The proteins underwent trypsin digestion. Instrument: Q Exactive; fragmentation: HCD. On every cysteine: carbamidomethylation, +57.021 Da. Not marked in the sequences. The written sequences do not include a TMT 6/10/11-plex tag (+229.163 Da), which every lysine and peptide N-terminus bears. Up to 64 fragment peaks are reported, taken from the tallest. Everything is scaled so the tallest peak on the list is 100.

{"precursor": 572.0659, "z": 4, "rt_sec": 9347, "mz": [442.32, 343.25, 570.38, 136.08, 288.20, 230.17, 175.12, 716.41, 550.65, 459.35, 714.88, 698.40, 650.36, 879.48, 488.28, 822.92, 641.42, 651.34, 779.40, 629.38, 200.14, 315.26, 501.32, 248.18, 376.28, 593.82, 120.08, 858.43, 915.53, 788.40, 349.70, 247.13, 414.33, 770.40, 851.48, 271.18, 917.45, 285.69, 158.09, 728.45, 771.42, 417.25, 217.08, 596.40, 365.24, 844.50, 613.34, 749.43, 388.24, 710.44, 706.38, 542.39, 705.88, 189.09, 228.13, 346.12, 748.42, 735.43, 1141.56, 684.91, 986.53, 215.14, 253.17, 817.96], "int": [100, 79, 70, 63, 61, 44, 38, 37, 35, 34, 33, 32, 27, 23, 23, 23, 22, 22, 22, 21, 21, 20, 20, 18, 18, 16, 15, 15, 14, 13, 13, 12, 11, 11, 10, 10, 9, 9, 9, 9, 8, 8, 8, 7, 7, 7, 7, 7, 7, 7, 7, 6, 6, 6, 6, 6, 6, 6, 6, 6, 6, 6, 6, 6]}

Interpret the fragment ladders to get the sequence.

For the precursor at m/z 572.0659 in charge state 4+, the neutral mass is 2284.234 Da.

From the C-terminus, the y series, with water plus one proton (19.018) as its origin:
y1 175.12: +156.10 = R
y2 288.20: +113.08 = L/I
y3 417.25: +129.05 = E
y4 488.28: +71.03 = A
y5 651.34: +163.06 = Y
y6 788.40: +137.06 = H
y7 917.45: +129.05 = E
The whole peptide (MH+) lies 1367.79 above the last y ion, matching residues left unassigned

b ladder, read from the N-terminal end, beginning with a proton (1.007):
b1 343.25: +342.24 = L/I with the terminal +229.16
b2 442.32: +99.07 = V
b3 570.38: +128.06 = Q
b4 641.42: +71.04 = A
b5 728.45: +87.03 = S
b7 986.53: +258.08 = maybe E + E

Given the precursor mass, the b ion at 986.53 and the y ion at 917.45 break bonds that are 382.27 apart: residues left unassigned

Partial sequence: LVQAS{258.08}{382.27}EHYAELR. Any L could be I.

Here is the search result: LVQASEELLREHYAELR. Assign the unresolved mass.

The gap of 258.08 is EE, calculated 258.085.
The gap of 382.27 is LLR, calculated 382.269.
Total: 2284.238 Da calculated, 2284.234 Da from the precursor.

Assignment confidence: confident, 99%
Marked peaks:
175.12: y1 +R
288.20: y2 +L
417.25: y3 +E
488.28: y4 +A
651.34: y5 +Y
788.40: y6 +H
917.45: y7 +E
593.82: y9 2+ +LR
650.36: y10 2+ +L
714.88: y11 2+ +E
779.40: y12 2+ +E
822.92: y13 2+ +S
858.43: y14 2+ +A
343.25: b1 +L
442.32: b2 +V
570.38: b3 +Q
641.42: b4 +A
728.45: b5 +S
986.53: b7 +EE
684.91: b10 2+ +LLR
749.43: b11 2+ +E
817.96: b12 2+ +H
158.09: y1-NH3
271.18: y2-NH3
770.40: y6-H2O
705.88: y11-H2O 2+
706.38: y11-NH3 2+
710.44: b5-H2O
315.26: a1
414.33: a2
542.39: a3
189.09: int SE-CO
200.14: int VQ-CO
217.08: int SE
228.13: int VQ
346.12: int SEE
136.08: Y immonium
230.17: tag ion